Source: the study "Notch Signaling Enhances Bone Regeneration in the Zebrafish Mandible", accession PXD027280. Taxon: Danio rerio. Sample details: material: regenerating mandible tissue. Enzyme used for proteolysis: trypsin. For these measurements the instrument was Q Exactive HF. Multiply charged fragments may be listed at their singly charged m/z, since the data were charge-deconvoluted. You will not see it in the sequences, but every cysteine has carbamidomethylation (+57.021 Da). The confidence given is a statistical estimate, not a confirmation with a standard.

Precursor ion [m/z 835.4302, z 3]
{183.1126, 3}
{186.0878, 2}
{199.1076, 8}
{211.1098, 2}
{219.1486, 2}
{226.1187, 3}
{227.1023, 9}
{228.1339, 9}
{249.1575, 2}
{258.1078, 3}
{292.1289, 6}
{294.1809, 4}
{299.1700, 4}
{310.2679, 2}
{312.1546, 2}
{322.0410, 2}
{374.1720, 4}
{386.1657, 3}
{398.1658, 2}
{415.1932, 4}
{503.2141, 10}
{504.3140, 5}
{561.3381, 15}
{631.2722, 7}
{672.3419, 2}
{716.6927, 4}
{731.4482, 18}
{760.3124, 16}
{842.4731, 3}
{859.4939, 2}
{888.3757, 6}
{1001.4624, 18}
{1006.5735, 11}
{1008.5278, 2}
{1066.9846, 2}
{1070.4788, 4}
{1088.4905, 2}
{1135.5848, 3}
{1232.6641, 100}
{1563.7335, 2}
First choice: (pyro)-QDIYQEQLSAIPEFQGLGPLFK [0.99]
Mass error: +2.1 ppm | Explained intensity: 88% | Bonds covered: 13 of 21 | From protein: Coatomer subunit gamma-2 (copg2, Q9PUE4) | Position in protein: 610-631 | Species: Danio rerio | Precursor neutral mass: 2503.269 Da
Peaks accounted for: 1232.6641 = y11 | 731.4482 = y7 | 1001.4624 = b8 | 760.3124 = b6 | 561.3381 = y5 | 1006.5735 = y9 | 503.2141 = b4 | 227.1023 = internal PE | 228.1339 = internal GLG | 199.1076 = internal PE-CO | 631.2722 = b5 | 292.1289 = internal YQ | 888.3757 = b7 | 504.3140 = y4 | 299.1700 = internal QGL | 294.1809 = y2 | 374.1720 = internal PEF | 1070.4788 = b9-H2O | 386.1657 = internal QEQ | 258.1078 = internal QE | 842.4731 = y8-NH3 | 859.4939 = y8 | 1088.4905 = b9 | 312.1546 = a3 | 186.0878 = internal QG